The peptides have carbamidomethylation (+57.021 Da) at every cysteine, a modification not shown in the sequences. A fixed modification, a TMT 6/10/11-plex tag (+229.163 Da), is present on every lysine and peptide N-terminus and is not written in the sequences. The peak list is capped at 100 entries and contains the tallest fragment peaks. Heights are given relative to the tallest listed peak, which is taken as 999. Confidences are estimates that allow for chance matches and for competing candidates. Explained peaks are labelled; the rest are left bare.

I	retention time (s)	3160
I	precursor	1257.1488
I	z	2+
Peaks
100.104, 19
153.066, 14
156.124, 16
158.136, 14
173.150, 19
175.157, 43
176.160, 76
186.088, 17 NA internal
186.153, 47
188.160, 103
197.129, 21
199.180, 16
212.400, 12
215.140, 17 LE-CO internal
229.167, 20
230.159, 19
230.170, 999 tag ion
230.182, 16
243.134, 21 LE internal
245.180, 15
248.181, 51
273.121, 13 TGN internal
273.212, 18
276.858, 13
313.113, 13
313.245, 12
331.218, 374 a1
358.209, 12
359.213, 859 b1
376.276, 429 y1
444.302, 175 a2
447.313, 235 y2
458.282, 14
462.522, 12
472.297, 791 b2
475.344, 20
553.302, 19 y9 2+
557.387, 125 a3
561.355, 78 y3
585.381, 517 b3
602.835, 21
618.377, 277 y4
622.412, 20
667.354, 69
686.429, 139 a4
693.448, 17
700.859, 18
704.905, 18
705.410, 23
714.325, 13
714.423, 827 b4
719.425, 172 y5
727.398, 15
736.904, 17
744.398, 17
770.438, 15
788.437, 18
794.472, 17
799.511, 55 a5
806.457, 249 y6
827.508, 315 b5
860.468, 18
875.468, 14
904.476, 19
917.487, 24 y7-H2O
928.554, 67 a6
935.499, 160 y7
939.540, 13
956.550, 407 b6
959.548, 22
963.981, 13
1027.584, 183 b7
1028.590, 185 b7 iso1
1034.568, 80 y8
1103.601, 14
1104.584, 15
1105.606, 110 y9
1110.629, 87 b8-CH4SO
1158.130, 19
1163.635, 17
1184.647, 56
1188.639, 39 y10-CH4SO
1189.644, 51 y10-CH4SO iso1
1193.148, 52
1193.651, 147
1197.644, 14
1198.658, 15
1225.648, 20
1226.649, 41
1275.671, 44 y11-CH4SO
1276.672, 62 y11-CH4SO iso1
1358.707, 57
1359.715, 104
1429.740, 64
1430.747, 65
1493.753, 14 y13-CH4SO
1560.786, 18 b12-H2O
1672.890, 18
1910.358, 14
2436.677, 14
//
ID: ELLELEAM(ox)SM(ox)AVESTGNAK, probability 99%
Formula: C100[13C]8H183N23[15N]2O38S2; Calculated monoisotopic mass: 2512.2806 Da; Precursor error: +1.0 ppm; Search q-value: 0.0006; Order not fixed by the main ion series: M8-M10

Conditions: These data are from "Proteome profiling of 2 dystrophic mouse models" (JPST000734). The material is from Mus musculus. Proteome profiling of tibialis anterior muscle from wild-type C57BL/6 mice and two dystrophin-deficient Duchenne muscular dystrophy models (mdx and mdx52) at three ages, with three mice per group. Each age was analysed as one TMT10 set containing all three genotypes, then fractionated by peptide isoelectric focusing. Sample details: strain: C57BL/6 background; material: tibialis anterior muscle; health: mixed: healthy and Duchenne muscular dystrophy models; time: 16 weeks of age; multiplexed genotypes: wild type, mdx, mdx52 (3 mice each); fraction: IEF fraction 23. Protein cleavage by trypsin. Precursors were fragmented using HCD; instrument: Q Exactive.